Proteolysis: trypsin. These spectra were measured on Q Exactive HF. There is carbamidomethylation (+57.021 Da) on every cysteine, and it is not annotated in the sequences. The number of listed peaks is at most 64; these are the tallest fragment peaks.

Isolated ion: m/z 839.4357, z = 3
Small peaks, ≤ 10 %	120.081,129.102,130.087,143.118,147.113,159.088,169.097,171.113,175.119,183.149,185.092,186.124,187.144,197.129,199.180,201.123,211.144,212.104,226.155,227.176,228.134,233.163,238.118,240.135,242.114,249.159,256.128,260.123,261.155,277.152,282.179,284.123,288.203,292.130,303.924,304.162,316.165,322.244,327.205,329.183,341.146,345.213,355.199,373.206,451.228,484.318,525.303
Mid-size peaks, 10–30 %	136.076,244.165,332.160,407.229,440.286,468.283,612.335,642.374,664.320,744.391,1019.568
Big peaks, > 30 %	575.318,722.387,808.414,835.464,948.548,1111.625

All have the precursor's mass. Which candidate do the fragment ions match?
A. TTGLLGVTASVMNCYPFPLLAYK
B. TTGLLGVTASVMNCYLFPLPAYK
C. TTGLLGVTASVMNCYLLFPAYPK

Option C.

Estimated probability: 0.99
Interpreted peaks: 120.081 = F immonium, 129.102 = y1-H2O, 130.087 = y1-NH3, 136.076 = Y immonium, 143.118 = GL-CO internal, 147.113 = y1, 169.097 = PA internal, 171.113 = GL internal, 185.092 = b2-H2O, 199.180 = LL-CO internal, 201.123 = VT internal, 226.155 = y2-H2O, 227.176 = LL internal, 242.114 = b3-H2O, 244.165 = y2, 260.123 = b3, 316.165 = FPA internal, 329.183 = GVTA internal, 332.160 = PAY internal, 345.213 = a4, 355.199 = b4-H2O, 373.206 = b4, 407.229 = y3, 468.283 = b5-H2O, 525.303 = b6-H2O, 575.318 = y5, 642.374 = b7, 722.387 = y6, 808.414 = y13++, 835.464 = y7, 948.548 = y8, 1111.625 = y9